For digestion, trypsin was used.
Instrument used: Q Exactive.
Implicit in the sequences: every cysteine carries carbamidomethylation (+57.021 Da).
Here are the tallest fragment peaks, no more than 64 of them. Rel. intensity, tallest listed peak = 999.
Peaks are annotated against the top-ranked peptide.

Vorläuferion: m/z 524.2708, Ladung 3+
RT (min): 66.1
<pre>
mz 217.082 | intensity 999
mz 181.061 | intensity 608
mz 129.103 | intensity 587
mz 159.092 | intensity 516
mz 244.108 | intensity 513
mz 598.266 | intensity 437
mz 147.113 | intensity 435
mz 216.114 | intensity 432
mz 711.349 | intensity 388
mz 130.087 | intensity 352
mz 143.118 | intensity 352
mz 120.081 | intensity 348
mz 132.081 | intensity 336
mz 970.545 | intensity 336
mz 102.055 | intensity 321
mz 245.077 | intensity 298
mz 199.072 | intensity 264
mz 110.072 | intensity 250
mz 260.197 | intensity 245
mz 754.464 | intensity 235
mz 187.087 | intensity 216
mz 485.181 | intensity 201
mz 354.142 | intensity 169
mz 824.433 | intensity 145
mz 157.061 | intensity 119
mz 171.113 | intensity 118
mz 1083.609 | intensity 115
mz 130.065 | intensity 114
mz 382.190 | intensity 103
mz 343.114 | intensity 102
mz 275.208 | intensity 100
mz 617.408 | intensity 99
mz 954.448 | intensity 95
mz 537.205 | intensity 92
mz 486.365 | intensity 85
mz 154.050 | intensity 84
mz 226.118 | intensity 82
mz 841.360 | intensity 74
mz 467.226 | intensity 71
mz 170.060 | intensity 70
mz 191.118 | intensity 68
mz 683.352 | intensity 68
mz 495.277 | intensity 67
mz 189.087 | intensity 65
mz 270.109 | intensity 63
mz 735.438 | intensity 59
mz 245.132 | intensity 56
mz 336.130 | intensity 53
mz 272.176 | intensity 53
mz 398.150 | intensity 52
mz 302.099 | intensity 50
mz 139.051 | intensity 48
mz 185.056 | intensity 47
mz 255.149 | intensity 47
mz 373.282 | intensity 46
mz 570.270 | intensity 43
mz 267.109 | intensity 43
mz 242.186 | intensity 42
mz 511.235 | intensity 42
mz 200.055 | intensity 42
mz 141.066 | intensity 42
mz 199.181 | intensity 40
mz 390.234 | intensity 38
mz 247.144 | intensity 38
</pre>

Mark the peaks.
{"y1 +K": 147.113, "y2 +L": 260.197, "y3 +I": 373.282, "y4 +L": 486.365, "y5 +M": 617.408, "y6 +H": 754.464, "y8 +SE": 970.545, "b2 +DE": 245.077, "b3 +G": 302.099, "y1-H2O": 129.103, "y1-NH3": 130.087, "y2-H2O": 242.186, "a2": 217.082, "int SEH-H2O": 336.130, "int SEH": 354.142, "int HML": 382.190, "int EHM": 398.150, "int LSEH": 467.226, "int SEHM": 485.181, "int HMLI": 495.277, "int EHML": 511.235, "imm(E)": 102.055, "imm(H)": 110.072, "imm(W)": 159.092}

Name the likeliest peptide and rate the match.
* DEGWLSEHMLILK: 99%

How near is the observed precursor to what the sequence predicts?
The error is +2.8 ppm relative to the theoretical m/z of 524.2693.

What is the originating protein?
Phosphoenolpyruvate carboxykinase [GTP] (pckG, A0A0B7H049, Treponema phagedenis), residues 235 to 247.